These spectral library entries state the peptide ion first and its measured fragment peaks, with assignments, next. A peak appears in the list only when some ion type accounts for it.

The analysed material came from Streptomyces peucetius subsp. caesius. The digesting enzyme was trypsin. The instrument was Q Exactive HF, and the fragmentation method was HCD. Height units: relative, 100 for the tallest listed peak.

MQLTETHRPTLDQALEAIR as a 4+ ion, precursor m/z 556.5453
1. 158.093   13 [y1-NH3]
2. 175.119   72 [y1]
3. 243.080   8 [b2-NH3]
4. 260.107   34 [b2]
5. 271.177   13 [y2-NH3]
6. 288.203   19 [y2]
7. 314.170   8 [int ALE]
8. 359.240   52 [y3]
9. 373.190   13 [b3]
10. 470.274   19 [y4-H2O]
11. 488.283   100 [y4]
12. 601.376   53 [y5]
13. 672.411   28 [y6]
14. 712.352   22 [b12²⁺]
15. 776.388   28 [b13²⁺]
16. 783.432   9 [y7-NH3]
17. 811.906   11 [b14²⁺]
18. 875.458   10 [y15²⁺]
Confidence in the match: 0.99